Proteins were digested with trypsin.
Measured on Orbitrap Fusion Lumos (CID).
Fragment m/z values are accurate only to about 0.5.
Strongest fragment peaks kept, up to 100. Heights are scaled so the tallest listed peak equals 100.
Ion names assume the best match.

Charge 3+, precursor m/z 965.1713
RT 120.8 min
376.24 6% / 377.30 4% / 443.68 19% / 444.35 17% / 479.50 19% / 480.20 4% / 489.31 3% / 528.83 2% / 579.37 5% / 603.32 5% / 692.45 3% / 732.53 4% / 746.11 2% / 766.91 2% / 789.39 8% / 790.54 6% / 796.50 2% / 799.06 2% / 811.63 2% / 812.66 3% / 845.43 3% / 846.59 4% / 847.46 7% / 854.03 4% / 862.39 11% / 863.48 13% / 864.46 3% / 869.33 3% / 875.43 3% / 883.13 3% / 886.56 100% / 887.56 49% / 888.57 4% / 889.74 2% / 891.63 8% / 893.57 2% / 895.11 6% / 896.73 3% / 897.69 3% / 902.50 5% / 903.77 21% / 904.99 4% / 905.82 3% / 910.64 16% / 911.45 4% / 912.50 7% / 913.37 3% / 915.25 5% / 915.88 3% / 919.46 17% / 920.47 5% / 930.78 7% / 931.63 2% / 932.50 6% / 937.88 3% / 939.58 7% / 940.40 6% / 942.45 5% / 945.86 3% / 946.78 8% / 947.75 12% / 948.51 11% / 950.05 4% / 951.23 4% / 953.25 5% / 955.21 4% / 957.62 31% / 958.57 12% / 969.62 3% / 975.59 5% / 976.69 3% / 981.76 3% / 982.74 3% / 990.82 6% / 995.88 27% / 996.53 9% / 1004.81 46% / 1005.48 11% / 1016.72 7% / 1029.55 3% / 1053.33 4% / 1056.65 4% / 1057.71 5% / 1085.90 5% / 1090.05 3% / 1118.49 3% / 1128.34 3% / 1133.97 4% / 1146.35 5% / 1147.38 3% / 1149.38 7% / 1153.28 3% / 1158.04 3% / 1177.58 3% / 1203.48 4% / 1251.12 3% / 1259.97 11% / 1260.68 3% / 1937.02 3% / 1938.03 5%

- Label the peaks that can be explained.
  376.24 is y1+; 443.68 is y6++; 479.50 is y7++ or b9-H2O++; 480.20 is b4+; 489.31 is y2+; 603.32 is y3+; 692.45 is b6+; 789.39 is y5+; 811.63 is b15++; 845.43 is b8-NH3+; 862.39 is b8+; 886.56 is y6+; 887.56 is y6+ 13C; 910.64 is b17-H2O++; 919.46 is b17++; 939.58 is y7-H2O+; 957.62 is y7+; 975.59 is b9+; 976.69 is b9+ 13C; 995.88 is b19-H2O++ or b19-NH3++; 1004.81 is b19++; 1016.72 is y17++; 1056.65 is y8+; 1177.58 is b11+; 1259.97 is b24++; 1937.02 is b18+

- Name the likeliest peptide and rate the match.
  1. HNVEVLGILSDDVETDTVAPGENLK[TMT6plex] (confidence 0.99)

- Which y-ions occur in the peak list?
  y1, y2, y3, y5, y6, y7, y8 and y17.

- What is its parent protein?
  Eukaryotic peptide chain release factor GTP-binding subunit ERF3A (GSPT1, P15170), residues 339 to 363.